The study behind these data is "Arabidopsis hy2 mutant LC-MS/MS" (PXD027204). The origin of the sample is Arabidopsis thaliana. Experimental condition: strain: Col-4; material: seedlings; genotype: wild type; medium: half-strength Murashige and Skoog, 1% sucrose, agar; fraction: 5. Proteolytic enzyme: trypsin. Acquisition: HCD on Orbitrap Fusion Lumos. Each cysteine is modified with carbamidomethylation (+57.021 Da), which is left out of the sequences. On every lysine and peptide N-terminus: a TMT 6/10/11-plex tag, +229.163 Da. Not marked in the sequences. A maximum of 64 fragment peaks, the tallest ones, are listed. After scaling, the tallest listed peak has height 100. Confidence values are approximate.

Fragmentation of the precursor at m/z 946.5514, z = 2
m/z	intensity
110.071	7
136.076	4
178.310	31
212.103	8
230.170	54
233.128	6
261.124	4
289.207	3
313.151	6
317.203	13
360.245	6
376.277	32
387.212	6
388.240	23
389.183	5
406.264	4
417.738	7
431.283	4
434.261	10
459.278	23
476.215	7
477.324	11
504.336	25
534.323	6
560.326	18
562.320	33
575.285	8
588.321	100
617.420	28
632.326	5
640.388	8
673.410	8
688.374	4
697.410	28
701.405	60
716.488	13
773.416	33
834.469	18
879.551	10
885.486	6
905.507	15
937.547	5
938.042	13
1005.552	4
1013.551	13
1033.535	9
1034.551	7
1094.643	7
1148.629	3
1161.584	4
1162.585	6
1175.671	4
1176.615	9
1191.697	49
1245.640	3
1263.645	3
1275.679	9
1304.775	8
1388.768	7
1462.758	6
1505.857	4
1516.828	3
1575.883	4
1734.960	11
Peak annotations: 376.277 (y1 +K) | 504.336 (y2 +Q) | 617.420 (y3 +L) | 716.488 (y4 +V) | 879.551 (y5 +Y) | 1094.643 (y7 +SQ) | 1191.697 (y8 +P) | 1304.775 (y9 +L) | 317.203 (b1 +S) | 388.240 (b2 +A) | 459.278 (b3 +A) | 588.321 (b4 +E) | 701.405 (b5 +L) | 885.486 (b7 +PS) | 1013.551 (b8 +Q) | 1176.615 (b9 +Y) | 1275.679 (b10 +V) | 1388.768 (b11 +L) | 1516.828 (b12 +Q) | 289.207 (a1) | 360.245 (a2) | 431.283 (a3) | 560.326 (a4) | 673.410 (a5) | 937.547 (precursor-18^2) | 938.042 (precursor-17^2) | 313.151 (internal PSQ) | 476.215 (internal PSQY) | 575.285 (internal PSQYV) | 136.076 (immonium Y) | 230.170 (tag ion)
Shortlist:
#1 SAAELPSQYVLQK (prob. 99%)
Modified residues: only the fixed ones
Elemental formula: C80[13C]8H144N18[15N]2O25
Backbone bonds with an ion: 12 of 12
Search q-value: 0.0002
Order taken from the database: none
Another precursor seems to contribute: GFQPNPYQTLGGGANTVAHGYTK [z=3] - 434.261 (b2) | 477.324 (y2) | 562.320 (b3) | 640.388 (y3) | 697.410 (y4) | 773.416 (b5) | 834.469 (y5) | 905.507 (y6) | 1033.535 (b7)